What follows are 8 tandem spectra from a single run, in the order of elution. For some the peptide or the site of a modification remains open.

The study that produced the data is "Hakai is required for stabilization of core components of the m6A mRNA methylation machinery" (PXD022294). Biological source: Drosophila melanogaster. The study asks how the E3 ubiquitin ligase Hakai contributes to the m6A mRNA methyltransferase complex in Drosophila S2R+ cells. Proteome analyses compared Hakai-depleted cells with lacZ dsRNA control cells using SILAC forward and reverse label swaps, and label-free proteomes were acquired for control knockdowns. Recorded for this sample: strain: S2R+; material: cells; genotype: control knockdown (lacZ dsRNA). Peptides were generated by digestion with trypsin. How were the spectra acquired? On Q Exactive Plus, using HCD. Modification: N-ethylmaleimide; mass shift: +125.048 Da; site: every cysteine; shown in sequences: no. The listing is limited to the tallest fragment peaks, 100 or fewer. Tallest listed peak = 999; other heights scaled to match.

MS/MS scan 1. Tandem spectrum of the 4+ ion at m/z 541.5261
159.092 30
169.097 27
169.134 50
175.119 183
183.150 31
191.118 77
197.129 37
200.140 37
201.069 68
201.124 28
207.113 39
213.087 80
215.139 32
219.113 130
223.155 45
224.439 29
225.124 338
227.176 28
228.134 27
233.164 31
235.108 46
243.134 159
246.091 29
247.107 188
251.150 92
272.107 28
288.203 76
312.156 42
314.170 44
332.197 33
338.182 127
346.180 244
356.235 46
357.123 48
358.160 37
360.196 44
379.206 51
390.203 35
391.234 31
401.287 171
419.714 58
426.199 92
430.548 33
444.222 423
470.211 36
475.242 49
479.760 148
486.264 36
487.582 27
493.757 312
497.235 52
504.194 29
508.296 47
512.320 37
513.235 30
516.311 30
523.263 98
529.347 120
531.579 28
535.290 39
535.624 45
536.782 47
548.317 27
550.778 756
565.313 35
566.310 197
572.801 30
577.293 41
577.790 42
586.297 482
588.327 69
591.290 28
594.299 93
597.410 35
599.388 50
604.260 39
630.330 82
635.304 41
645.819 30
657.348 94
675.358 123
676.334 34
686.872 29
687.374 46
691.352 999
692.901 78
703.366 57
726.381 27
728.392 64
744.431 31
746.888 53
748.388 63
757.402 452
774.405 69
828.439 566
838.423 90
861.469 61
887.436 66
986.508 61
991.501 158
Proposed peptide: HLSHLSPDVNAYACQLIR picked at isotope +1
Confidence: 99%
Formula: C95H148N28O28S; Observed mass: 2162.075 Da (M+1 peak)
Peak annotations: y1 at 175.119 | y2 at 288.203 | y3 at 401.287 | y4 at 529.347 | y5 at 757.402 | y5 2+ at 379.206 | y6 at 828.439 | y7 at 991.501 | b2 at 251.150 | b3 at 338.182 | b4 at 475.242 | b5 at 588.327 | b6 at 675.358 | b8 at 887.436 | b8 2+ at 444.222 | b9 at 986.508 | b9 2+ at 493.757 | b10 2+ at 550.778 | b11 2+ at 586.297 | y4-NH3 at 512.320 | y8-NH3 2+ at 523.263 | b6-H2O at 657.348 | b11-H2O 2+ at 577.293 | a2 at 223.155 | internal LS at 201.124 | internal AY-CO at 207.113 | internal PD at 213.087 | internal LI at 227.176 | internal AY at 235.108 | internal PDV at 312.156 | internal CQ at 357.123 | internal PDVN at 426.199 | internal CQL at 470.211 | internal PDVNA at 497.235 | b11-H2O 2+ isotope at 577.790

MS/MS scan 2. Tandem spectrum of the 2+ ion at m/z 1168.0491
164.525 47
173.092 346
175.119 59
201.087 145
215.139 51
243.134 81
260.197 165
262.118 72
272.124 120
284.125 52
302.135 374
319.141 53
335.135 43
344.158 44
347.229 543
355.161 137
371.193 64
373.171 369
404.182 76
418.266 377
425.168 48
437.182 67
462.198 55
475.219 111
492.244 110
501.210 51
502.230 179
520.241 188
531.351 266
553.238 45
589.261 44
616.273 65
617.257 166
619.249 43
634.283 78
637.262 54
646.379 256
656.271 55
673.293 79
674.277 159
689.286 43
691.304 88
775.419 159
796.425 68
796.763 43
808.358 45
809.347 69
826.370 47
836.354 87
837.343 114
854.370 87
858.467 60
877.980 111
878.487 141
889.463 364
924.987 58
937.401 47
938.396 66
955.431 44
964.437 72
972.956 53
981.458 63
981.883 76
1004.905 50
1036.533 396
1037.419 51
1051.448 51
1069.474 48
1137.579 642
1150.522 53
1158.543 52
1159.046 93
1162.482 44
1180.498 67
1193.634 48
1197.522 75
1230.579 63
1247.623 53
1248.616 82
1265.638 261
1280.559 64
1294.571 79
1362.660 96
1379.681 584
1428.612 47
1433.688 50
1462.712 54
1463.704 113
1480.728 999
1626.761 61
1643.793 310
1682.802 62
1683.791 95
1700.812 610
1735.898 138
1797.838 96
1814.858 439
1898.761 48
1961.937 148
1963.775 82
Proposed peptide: TAEAFNGYTNQTFNEDLASIK picked at isotope +1
Confidence: 99%
Formula: C102H152N26O37; Observed mass: 2334.084 Da (M+1 peak)
Peak annotations: y2 at 260.197 | y3 at 347.229 | y4 at 418.266 | y5 at 531.351 | y6 at 646.379 | y7 at 775.419 | y8 at 889.463 | y9 at 1036.533 | y10 at 1137.579 | y11 at 1265.638 | y12 at 1379.681 | y13 at 1480.728 | y14 at 1643.793 | y15 at 1700.812 | y16 at 1814.858 | y17 at 1961.937 | y17 2+ at 981.458 | b2 at 173.092 | b3 at 302.135 | b4 at 373.171 | b5 at 520.241 | b6 at 634.283 | b7 at 691.304 | b8 at 854.370 | b11 at 1197.522 | y11-H2O at 1247.623 | y11-NH3 at 1248.616 | y12-NH3 at 1362.660 | y13-H2O at 1462.712 | y13-NH3 at 1463.704 | y14-NH3 at 1626.761 | y15-H2O at 1682.802 | y15-NH3 at 1683.791 | y16-NH3 at 1797.838 | y17-NH3 2+ at 972.956 | b3-H2O at 284.125 | b4-H2O at 355.161 | b5-H2O at 502.230 | b6-H2O at 616.273 | b6-NH3 at 617.257 | b7-H2O at 673.293 | b7-NH3 at 674.277 | b8-H2O at 836.354 | b8-NH3 at 837.343 | b9-H2O at 937.401 | b9-NH3 at 938.396 | b10-H2O at 1051.448 | b11-NH3 at 1180.498 | b12-H2O at 1280.559 | b13-NH3 at 1428.612 | a5 at 492.244 | a8 at 826.370 | prec-H2O 2+ at 1158.543 | prec-NH3 2+ at 1159.046 | internal AE at 201.087 | internal FN at 262.118 | internal AEA at 272.124 | internal FNG at 319.141 | internal NGY at 335.135 | internal TNQ at 344.158 | internal EAFN at 462.198

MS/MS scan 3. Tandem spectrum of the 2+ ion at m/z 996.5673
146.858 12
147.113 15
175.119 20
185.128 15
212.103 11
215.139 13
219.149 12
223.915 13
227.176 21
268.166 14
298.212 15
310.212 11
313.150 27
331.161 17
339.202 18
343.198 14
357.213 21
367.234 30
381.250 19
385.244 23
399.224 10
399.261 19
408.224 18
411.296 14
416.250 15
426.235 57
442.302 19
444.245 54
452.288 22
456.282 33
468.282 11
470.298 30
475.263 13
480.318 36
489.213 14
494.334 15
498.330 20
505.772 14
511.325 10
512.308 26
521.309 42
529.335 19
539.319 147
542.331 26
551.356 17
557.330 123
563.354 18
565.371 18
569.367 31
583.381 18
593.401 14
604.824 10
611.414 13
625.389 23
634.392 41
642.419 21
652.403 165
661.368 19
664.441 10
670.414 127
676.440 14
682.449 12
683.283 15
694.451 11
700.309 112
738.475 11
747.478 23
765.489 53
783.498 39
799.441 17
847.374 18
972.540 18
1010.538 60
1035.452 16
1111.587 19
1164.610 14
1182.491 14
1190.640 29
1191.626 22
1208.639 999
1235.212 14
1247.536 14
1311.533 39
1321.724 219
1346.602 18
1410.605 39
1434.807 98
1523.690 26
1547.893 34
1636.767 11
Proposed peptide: TASALLLLPTPNPVQTQAR picked at isotope +1
Confidence: 99%
Formula: C88H151N25O27; Observed mass: 1991.120 Da (M+1 peak)
Peak annotations: y1 at 175.119 | y4 at 475.263 | y7 at 799.441 | y9 at 1010.538 | y9 2+ at 505.772 | y10 at 1111.587 | y11 at 1208.639 | y11 2+ at 604.824 | y12 at 1321.724 | y12 2+ at 661.368 | y13 at 1434.807 | y14 at 1547.893 | b4 at 331.161 | b5 at 444.245 | b6 at 557.330 | b7 at 670.414 | b8 at 783.498 | y11-H2O at 1190.640 | b4-H2O at 313.150 | b5-H2O at 426.235 | b6-H2O at 539.319 | b7-H2O at 652.403 | b8-H2O at 765.489 | a5 at 416.250 | a6 at 529.335 | a7 at 642.419 | internal AL at 185.128 | internal PN at 212.103 | internal LL at 227.176 | internal ALL at 298.212 | internal ASAL at 343.198 | internal SALL at 385.244 | internal PNPV at 408.224 | internal ALLL at 411.296

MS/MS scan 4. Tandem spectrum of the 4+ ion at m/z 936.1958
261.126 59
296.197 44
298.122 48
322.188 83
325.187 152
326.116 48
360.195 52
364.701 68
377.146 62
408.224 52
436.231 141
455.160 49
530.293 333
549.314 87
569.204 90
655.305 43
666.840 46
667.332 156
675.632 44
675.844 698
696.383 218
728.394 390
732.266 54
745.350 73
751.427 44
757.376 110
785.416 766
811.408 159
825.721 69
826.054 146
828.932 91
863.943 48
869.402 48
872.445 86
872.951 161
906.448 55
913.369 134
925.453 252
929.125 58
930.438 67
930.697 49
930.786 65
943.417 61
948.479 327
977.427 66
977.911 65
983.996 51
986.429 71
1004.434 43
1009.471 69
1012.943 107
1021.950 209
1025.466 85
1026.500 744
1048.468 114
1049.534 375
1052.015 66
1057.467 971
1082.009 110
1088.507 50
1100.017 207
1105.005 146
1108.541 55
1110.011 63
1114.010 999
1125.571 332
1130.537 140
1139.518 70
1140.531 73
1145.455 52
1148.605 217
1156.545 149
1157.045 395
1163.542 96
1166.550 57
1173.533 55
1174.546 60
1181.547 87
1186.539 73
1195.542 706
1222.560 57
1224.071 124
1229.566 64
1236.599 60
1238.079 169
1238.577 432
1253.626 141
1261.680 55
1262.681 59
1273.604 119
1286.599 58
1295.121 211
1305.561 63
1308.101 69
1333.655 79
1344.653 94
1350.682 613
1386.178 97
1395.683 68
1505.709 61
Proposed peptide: ELQESHTCVTNRDVM[+15.9949]SAALYPQVTNDFLNFR picked at isotope +2
Confidence: 98%
Formula: C161H247N45O54S2; Observed mass: 3740.754 Da (M+2 peak)
Peak annotations: y2 at 322.188 | y3 at 436.231 | y4 at 549.314 | y5 at 696.383 | y6 at 811.408 | y7 at 925.453 | y8 at 1026.500 | y9 at 1125.571 | y10 at 1253.626 | y11 at 1350.682 | y11 2+ at 675.844 | y12 2+ at 757.376 | y29 3+ at 1166.550 | b14 2+ at 869.402 | b16 2+ at 986.429 | b17 2+ at 1021.950 | b18 2+ at 1057.467 | b19 2+ at 1114.010 | b20 2+ at 1195.542 | b22 2+ at 1308.101 | y8-NH3 at 1009.471 | y9-NH3 at 1108.541 | y10-NH3 at 1236.599 | y11-NH3 at 1333.655 | y11-H2O 2+ at 666.840 | y11-NH3 2+ at 667.332 | b16-H2O 2+ at 977.427 | b16-NH3 2+ at 977.911 | b17-H2O 2+ at 1012.943 | b18-H2O 2+ at 1048.468 | b19-H2O 2+ at 1105.005 | b20-H2O 2+ at 1186.539 | internal PQV at 325.187 | internal NDF at 377.146 | internal PQVTND at 655.305

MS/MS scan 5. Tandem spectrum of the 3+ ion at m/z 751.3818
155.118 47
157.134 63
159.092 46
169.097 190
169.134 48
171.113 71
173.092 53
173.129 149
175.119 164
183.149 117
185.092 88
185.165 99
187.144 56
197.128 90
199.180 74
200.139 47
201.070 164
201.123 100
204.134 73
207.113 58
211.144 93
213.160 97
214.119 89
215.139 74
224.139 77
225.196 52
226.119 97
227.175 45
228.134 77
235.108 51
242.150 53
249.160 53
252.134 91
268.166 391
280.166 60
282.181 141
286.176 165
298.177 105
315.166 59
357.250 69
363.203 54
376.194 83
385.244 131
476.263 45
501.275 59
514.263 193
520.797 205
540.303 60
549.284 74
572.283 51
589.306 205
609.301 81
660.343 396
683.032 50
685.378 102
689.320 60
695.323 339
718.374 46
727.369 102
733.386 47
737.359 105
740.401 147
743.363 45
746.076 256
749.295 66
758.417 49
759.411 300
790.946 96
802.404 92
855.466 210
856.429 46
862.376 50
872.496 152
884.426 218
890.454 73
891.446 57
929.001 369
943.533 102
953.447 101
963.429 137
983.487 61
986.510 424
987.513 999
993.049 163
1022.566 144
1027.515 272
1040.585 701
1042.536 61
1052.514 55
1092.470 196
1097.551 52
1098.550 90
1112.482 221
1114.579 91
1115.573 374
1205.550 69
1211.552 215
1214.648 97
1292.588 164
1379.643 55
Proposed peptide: AAHTLDQFCVPALVANVSNR picked at isotope +1
Confidence: 99%
Formula: C98H155N29O30S; Observed mass: 2251.124 Da (M+1 peak)
Peak annotations: y1 at 175.119 | y3 at 376.194 | y5 at 589.306 | y6 at 660.343 | y7 at 759.411 | y8 at 872.496 | y9 at 943.533 | y10 at 1040.585 | y10 2+ at 520.797 | y17 2+ at 986.510 | y19 3+ at 727.369 | b6 at 609.301 | b7 at 737.359 | b8 at 884.426 | b9 at 1112.482 | b10 at 1211.552 | b12 at 1379.643 | y5-NH3 at 572.283 | y8-NH3 at 855.466 | y10-H2O at 1022.566 | b5-H2O at 476.263 | a8 at 856.429 | internal VPA at 268.166 | internal PAL at 282.181

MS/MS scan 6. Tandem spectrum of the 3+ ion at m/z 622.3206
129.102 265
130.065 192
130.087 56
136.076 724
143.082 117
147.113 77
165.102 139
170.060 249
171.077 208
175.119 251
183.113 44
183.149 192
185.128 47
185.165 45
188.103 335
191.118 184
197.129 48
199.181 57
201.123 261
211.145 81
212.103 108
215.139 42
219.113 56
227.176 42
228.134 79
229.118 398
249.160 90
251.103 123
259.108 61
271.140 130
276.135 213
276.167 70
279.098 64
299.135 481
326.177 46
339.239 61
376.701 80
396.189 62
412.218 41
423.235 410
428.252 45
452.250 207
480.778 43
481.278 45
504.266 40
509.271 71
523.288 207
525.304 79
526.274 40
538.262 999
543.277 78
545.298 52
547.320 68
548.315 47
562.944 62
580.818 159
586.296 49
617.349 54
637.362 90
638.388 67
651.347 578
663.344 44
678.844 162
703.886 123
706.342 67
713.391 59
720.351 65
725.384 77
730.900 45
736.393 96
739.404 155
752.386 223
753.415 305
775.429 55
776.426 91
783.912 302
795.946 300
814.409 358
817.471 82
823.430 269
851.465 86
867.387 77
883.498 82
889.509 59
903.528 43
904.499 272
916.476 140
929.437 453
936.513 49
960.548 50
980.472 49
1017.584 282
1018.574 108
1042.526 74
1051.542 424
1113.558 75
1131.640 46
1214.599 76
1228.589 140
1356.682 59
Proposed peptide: [+26.0157]-SGQPIKDALDYIDFTR
Confidence: 70%
Observed mass: 1863.940 Da
Peak annotations: y1 at 175.119 | y2 at 276.167 | y3 at 423.235 | y4 at 538.262 | y5 at 651.347 | y5 2+ at 326.177 | y6 at 814.409 | y7 at 929.437 | y8 at 1042.526 | y9 at 1113.558 | y10 at 1228.589 | y11 at 1356.682 | y11 2+ at 678.844 | y13 2+ at 783.912 | b2 at 171.077 | b3 at 299.135 | b4 at 396.189 | b5 at 509.271 | b6 at 637.362 | b7 2+ at 376.701 | b8 at 823.430 | b8 2+ at 412.218 | b9 at 936.513 | b10 at 1051.542 | b10 2+ at 526.274 | b11 at 1214.599 | a2 at 143.082 | a3 at 271.140 | a5 at 481.278 | internal PI-CO at 183.149 | internal AL at 185.128 | internal LD-CO at 201.123 | internal PI at 211.145 | internal LD at 229.118 | internal DY-CO at 251.103 | internal DY at 279.098 | internal PIK at 339.239 | internal IKDA at 428.252 | internal PIKDA at 525.304 | internal PIKDAL at 638.388 | imm Y at 136.076

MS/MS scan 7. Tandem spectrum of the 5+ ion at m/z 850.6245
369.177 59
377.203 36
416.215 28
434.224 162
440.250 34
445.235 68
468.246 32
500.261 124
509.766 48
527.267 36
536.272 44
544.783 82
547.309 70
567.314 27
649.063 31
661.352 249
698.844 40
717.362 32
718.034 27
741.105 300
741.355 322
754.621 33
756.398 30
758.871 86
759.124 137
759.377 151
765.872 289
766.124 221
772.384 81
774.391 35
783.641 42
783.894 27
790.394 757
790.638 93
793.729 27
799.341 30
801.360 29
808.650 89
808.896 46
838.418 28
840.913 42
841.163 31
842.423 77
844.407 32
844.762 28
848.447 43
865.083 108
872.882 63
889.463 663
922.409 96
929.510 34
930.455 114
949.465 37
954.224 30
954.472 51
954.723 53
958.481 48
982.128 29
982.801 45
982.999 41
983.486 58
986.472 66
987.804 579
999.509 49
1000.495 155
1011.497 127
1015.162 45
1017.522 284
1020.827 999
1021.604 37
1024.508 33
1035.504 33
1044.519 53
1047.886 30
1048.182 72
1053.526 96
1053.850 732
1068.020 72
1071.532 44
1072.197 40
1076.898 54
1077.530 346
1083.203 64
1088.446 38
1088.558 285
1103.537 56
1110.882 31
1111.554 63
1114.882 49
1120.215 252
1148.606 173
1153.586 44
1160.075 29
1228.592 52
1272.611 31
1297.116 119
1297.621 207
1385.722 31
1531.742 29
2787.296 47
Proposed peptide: SSNEVEDHRSEQQAFVKEELLHPVGDVVAQVENLGTEK picked at isotope +2
Confidence: 90%
Formula: C181H288N52O66; Observed mass: 4248.086 Da (M+2 peak)
Peak annotations: y3 at 377.203 | y4 at 434.224 | y5 at 547.309 | y6 at 661.352 | y7 at 790.394 | y8 at 889.463 | y8 2+ at 445.235 | y9 at 1017.522 | y10 at 1088.558 | y10 2+ at 544.783 | b14 2+ at 799.341 | b15 2+ at 872.882 | b16 2+ at 922.409 | b21 2+ at 1228.592 | b22 2+ at 1297.116 | b22 3+ at 865.083 | b24 3+ at 930.455 | b25 3+ at 949.465 | b26 3+ at 987.804 | b27 3+ at 1020.827 | b28 3+ at 1053.850 | b29 3+ at 1077.530 | b30 3+ at 1120.215 | y4-H2O at 416.215 | y7-H2O at 772.384 | y9-H2O at 999.509 | y9-NH3 at 1000.495 | y9-H2O 2+ at 500.261 | y10-NH3 at 1071.532 | y10-NH3 2+ at 536.272 | internal PVGD at 369.177 | internal PVGDV at 468.246 | internal PVGDVV at 567.314 | b22 2+ isotope at 1297.621

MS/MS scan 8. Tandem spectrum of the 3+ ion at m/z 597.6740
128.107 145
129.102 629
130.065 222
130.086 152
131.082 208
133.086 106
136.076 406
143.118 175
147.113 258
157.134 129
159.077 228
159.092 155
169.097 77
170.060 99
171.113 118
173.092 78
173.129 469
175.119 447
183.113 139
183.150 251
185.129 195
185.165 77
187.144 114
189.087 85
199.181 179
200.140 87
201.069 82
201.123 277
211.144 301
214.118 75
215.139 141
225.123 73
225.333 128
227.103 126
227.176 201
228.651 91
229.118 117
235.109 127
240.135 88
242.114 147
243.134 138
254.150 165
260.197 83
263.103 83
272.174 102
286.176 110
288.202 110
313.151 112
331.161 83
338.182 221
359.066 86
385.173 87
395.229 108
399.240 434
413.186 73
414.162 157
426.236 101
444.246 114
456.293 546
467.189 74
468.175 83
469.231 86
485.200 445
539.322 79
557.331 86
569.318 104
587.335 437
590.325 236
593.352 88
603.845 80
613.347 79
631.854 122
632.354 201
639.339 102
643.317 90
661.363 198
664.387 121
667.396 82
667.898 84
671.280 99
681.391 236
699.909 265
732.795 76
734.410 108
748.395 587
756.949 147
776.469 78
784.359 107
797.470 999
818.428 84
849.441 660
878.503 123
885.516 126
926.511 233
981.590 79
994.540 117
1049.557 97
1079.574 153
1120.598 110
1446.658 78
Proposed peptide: SATALILASLTSANSTIR picked at isotope +1
Confidence: 99%
Formula: C76H136N22O27; Observed mass: 1790.000 Da (M+1 peak)
Peak annotations: y1 at 175.119 | y2 at 288.202 | y5 at 590.325 | y6 at 661.363 | y7 at 748.395 | y8 at 849.441 | y10 at 1049.557 | y11 at 1120.598 | b2 at 159.077 | b4 at 331.161 | b5 at 444.246 | b6 at 557.331 | b3-H2O at 242.114 | b4-H2O at 313.151 | b5-H2O at 426.236 | b6-H2O at 539.322 | a2 at 131.082 | internal TAL at 286.176